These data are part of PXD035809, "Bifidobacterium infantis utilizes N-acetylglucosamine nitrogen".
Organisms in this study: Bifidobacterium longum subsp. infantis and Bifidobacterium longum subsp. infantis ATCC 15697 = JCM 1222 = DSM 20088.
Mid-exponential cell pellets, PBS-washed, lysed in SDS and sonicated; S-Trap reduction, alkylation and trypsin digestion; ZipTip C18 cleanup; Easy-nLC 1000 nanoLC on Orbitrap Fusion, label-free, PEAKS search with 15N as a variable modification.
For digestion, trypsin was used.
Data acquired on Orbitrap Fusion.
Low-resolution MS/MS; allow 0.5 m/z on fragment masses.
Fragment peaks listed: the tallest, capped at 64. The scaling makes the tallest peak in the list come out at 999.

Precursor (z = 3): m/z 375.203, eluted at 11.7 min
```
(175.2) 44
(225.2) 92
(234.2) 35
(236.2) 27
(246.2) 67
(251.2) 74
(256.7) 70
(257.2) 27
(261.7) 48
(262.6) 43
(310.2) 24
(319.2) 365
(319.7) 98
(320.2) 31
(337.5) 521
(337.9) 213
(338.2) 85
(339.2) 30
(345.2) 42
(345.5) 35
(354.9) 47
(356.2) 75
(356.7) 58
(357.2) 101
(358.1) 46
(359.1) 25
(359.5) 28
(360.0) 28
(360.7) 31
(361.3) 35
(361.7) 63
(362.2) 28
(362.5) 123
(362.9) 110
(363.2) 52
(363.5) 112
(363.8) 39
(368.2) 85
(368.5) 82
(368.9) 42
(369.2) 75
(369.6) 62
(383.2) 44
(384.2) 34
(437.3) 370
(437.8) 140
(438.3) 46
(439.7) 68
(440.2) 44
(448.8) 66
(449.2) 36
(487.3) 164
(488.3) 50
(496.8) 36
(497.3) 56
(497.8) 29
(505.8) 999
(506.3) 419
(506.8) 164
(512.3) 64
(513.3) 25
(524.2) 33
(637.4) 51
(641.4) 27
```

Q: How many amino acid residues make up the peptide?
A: Peptide length = 9 residues.

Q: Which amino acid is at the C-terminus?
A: Arginine, i.e. R.

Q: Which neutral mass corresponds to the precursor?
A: Subtract 1.00728 from the m/z and multiply the result by 3: 1122.587 Da.

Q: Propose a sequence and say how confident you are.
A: IHRDDIQAR
Match confidence: 99%

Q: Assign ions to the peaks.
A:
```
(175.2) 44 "y1"
(225.2) 92 "unknown"
(234.2) 35 "unknown"
(236.2) 27 "unknown"
(246.2) 67 "y2"
(251.2) 74 "b2"
(256.7) 70 "unknown"
(257.2) 27 "unknown"
(261.7) 48 "unknown"
(262.6) 43 "unknown"
(310.2) 24 "unknown"
(319.2) 365 "b5²⁺"
(319.7) 98 "unknown"
(320.2) 31 "unknown"
(337.5) 521 "y8³⁺"
(337.9) 213 "unknown"
(338.2) 85 "unknown"
(339.2) 30 "unknown"
(345.2) 42 "unknown"
(345.5) 35 "unknown"
(354.9) 47 "unknown"
(356.2) 75 "unknown"
(356.7) 58 "unknown"
(357.2) 101 "y3-NH3"
(358.1) 46 "unknown"
(359.1) 25 "unknown"
(359.5) 28 "unknown"
(360.0) 28 "unknown"
(360.7) 31 "unknown"
(361.3) 35 "unknown"
(361.7) 63 "unknown"
(362.2) 28 "unknown"
(362.5) 123 "unknown"
(362.9) 110 "unknown"
(363.2) 52 "unknown"
(363.5) 112 "unknown"
(363.8) 39 "unknown"
(368.2) 85 "unknown"
(368.5) 82 "unknown"
(368.9) 42 "unknown"
(369.2) 75 "unknown"
(369.6) 62 "unknown"
(383.2) 44 "unknown"
(384.2) 34 "unknown"
(437.3) 370 "y7²⁺"
(437.8) 140 "unknown"
(438.3) 46 "unknown"
(439.7) 68 "unknown"
(440.2) 44 "unknown"
(448.8) 66 "unknown"
(449.2) 36 "unknown"
(487.3) 164 "y4"
(488.3) 50 "y4 isotope"
(496.8) 36 "unknown"
(497.3) 56 "unknown"
(497.8) 29 "unknown"
(505.8) 999 "y8²⁺"
(506.3) 419 "unknown"
(506.8) 164 "unknown"
(512.3) 64 "unknown"
(513.3) 25 "unknown"
(524.2) 33 "unknown"
(637.4) 51 "b5"
(641.4) 27 "unknown"
```